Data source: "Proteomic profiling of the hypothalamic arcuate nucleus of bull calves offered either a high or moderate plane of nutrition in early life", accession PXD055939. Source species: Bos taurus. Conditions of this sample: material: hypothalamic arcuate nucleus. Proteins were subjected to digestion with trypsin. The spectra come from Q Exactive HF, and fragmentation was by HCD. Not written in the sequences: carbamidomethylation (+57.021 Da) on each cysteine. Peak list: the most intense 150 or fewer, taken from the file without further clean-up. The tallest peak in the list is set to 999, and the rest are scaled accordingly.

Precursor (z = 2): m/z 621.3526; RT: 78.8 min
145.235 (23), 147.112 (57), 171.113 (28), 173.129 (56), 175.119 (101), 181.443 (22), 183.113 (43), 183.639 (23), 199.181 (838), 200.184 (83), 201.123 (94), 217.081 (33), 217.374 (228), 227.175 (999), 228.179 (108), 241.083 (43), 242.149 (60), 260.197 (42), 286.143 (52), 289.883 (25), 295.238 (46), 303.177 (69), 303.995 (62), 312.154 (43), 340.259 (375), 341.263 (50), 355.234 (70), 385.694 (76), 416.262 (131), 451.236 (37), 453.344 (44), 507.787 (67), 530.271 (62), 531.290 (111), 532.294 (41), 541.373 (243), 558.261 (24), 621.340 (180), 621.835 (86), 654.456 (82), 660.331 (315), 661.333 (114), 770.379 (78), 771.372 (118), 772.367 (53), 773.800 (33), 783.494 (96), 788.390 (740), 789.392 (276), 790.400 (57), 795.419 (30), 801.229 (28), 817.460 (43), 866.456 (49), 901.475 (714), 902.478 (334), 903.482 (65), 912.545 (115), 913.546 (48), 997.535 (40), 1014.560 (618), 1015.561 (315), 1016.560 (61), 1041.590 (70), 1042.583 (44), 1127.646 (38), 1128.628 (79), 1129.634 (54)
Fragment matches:
147.112 → y(1)
173.129 → a(2)
183.113 → b(2)-H2O
201.123 → b(2)
260.197 → y(2)
312.154 → b(3)-H2O
541.373 → y(5)
654.456 → y(6)
783.494 → y(7)
912.545 → y(8)
913.546 → y(8) isotope
1041.590 → y(9)
1128.628 → y(10)
1129.634 → y(10) isotope
Proposed peptides:
- LSEEELPAILK (prob. 90%)
Molecular formula: C56H96N12O19
Precursor error: -0.7 ppm
Explained intensity: 12%
Bond coverage: 8 of 10
Species: Bos taurus
Neutral mass: 1240.691 Da